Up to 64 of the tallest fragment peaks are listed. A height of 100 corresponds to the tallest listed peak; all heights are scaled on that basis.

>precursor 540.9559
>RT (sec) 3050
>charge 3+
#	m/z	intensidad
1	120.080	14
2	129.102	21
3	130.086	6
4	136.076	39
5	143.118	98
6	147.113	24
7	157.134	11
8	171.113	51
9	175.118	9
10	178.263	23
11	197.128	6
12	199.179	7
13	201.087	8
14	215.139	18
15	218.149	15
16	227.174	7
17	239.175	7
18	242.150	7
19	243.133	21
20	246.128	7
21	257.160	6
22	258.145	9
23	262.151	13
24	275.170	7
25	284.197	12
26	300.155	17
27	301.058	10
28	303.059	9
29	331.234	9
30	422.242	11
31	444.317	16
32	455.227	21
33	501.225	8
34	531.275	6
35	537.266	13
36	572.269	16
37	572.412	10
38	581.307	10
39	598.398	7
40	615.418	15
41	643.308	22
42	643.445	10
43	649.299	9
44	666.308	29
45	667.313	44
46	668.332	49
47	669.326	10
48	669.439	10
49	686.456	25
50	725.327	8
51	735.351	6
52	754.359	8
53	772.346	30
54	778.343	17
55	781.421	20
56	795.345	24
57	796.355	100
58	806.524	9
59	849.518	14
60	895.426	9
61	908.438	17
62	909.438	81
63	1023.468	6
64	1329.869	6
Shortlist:
* NKEEAAEYAK[Carbamyl]LLAK, 90%
Elemental formula: C71H117N19O24
Calculated mass: 1619.8519 Da
Backbone bonds with an ion: 10 of 13
Protein match: Small ribosomal subunit protein eS6 (Rps6, P62754)
Organism: Mus musculus
Observed mass: 1619.846 Da
Order not fixed by the main ion series: N1-E4
Annotation: y1 147.113, y2 218.149, y3 331.234, y4 444.317, y5 615.418, y6 686.456, y7 849.518, b4 501.225, b5 572.269, b6 643.308, b7 772.346, y1-H2O 129.102, y1-NH3 130.086, imm Y 136.076

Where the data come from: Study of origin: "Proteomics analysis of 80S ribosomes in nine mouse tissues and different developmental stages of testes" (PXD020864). The sample was prepared from Mus musculus. Conditions of this sample: material: liver; time: adult; extract: 80S ribosome (monosome) proteins. Digestion of the proteins employed trypsin. The spectra come from Orbitrap Fusion Lumos, and fragmentation was by HCD.